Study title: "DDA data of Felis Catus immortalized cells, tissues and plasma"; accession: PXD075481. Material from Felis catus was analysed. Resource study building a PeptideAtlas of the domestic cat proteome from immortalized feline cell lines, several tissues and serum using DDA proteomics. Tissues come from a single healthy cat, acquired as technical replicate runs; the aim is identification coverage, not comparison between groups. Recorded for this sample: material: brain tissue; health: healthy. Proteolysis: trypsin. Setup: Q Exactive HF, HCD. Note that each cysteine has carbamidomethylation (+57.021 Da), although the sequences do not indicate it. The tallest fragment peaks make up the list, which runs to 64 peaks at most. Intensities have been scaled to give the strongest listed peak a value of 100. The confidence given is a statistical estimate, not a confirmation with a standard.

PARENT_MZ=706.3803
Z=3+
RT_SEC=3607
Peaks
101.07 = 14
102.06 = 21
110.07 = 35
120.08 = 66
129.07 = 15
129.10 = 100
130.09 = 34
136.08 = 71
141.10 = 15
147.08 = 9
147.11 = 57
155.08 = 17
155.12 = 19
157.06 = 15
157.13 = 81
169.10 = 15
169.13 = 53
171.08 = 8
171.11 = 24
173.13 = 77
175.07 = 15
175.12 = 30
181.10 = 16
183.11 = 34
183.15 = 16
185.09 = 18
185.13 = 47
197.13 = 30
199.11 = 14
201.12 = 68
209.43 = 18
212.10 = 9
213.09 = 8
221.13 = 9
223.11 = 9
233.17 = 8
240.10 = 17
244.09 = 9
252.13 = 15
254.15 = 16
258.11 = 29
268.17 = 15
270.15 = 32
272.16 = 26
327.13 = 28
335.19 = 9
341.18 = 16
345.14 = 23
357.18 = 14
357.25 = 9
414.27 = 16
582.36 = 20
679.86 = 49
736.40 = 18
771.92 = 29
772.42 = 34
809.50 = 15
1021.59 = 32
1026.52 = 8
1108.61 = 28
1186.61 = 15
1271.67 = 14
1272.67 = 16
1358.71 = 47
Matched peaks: y1-H2O (129.10), y1-NH3 (130.09), imm Y (136.08), y1 (147.11), a2 (173.13), b2-H2O (183.11), b2 (201.12), TVA-H2O internal (254.15), GPL internal (268.17), b3-H2O (270.15), TVA internal (272.16), b4-H2O (357.18), y3 (357.25), y4 (414.27), y6 (582.36), y13(2+) (679.86), y14(2+) (736.40), y15(2+) (771.92), y15(2+) iso1 (772.42), y8 (809.50), y10 (1021.59), y11 (1108.61), y12 (1271.67), y12 iso1 (1272.67), y13 (1358.71)
Sequence: LSSSTVAISYSPDRAPAGPLK
Assignment confidence: high, 99%
Mods: none
Molecular formula: C93H153N25O31
Theoretical neutral mass: 2116.1164 Da
Mass error: +1.2 ppm
Matched intensity: 51%
Protein match: MAP7 domain containing 2 (XPC, A0ABI7VX16)
Location: 163-183
Organism: Felis catus
Observed mass: 2116.119 Da